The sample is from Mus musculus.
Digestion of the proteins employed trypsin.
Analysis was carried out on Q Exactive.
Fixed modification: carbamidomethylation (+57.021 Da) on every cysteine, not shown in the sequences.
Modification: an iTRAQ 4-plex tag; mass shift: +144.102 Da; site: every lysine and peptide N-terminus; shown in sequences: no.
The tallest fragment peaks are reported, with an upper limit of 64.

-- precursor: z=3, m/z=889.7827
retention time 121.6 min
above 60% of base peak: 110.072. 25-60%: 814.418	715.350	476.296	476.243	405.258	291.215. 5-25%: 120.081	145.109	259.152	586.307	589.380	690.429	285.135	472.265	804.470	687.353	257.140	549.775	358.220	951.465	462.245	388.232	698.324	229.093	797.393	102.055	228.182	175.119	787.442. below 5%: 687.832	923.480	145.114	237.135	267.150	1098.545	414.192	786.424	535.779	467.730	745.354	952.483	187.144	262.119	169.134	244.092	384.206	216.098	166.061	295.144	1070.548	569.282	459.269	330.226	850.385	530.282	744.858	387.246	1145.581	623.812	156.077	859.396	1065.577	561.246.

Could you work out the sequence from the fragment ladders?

Given a precursor m/z of 889.7827 and a charge of 3+, the neutral mass equals 2666.326 Da.

y ladder from the C-terminus, baseline water + proton = 19.018:
y1 291.215: +272.197 = K(+144.10)
y2 405.258: +114.043 = N
y3 476.296: +71.038 = A
y4 589.380: +113.084 = L/I
y5 690.429: +101.049 = T
y6 804.470: +114.041 = N
y8 1065.577: +261.107 = a mass that would fit F + N
Last y ion to MH+: 1601.76 = residues not identified by this step

Series: b; read from: N-terminus; start: a proton (1.007):
b1 259.152: +258.145 = N with the terminal +144.10
b2 358.220: +99.068 = V
b3 472.265: +114.045 = N
b4 586.307: +114.042 = N
b5 715.350: +129.043 = E
b6 814.418: +99.068 = V
b8 1098.545: +284.127 = a mass that would fit F + H

From b 1098.545, y 1065.577 and the neutral mass: 504.22 = residues not identified by this step

What the steps support is NVNNEV[284.127][504.22][261.107]NTLANK; they leave the rest open. L is written for L/I.

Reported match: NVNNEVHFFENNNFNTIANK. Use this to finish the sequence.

284.127: HF, 284.127 by calculation
504.22: FENN, 504.197 by calculation
261.107: NF, 261.111 by calculation
Its calculated mass is 2666.308 Da, and the precursor gives 2666.326.

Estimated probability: 0.90
Matched peaks: immonium H (110.072), b6 (814.418), b5 (715.350), y3 (476.296), b7^2+ (476.243), y2 (405.258), y1 (291.215), immonium F (120.081), tag ion (145.109), b1 (259.152), b4 (586.307), y4 (589.380), y5 (690.429), int HF (285.135), b3 (472.265), y6 (804.470), a5 (687.353), int HF-CO (257.140), b8^2+ (549.775), b2 (358.220), y2-NH3 (388.232), b5-NH3 (698.324), int NN (229.093), b6-NH3 (797.393), immonium E (102.055), y6-NH3 (787.442), b10^2+ (687.832), int VH (237.135), int FF-CO (267.150), b8 (1098.545), a6 (786.424), b7-NH3^2+ (467.730), int NF (262.119), int NE (244.092), int VHF (384.206), int NT (216.098), int FF (295.144), a8 (1070.548), b4-NH3 (569.282), y3-NH3 (459.269), a2 (330.226), b13-NH3^2+ (850.385), b11^2+ (744.858), y2-H2O (387.246), y8 (1065.577), int HFFE (561.246)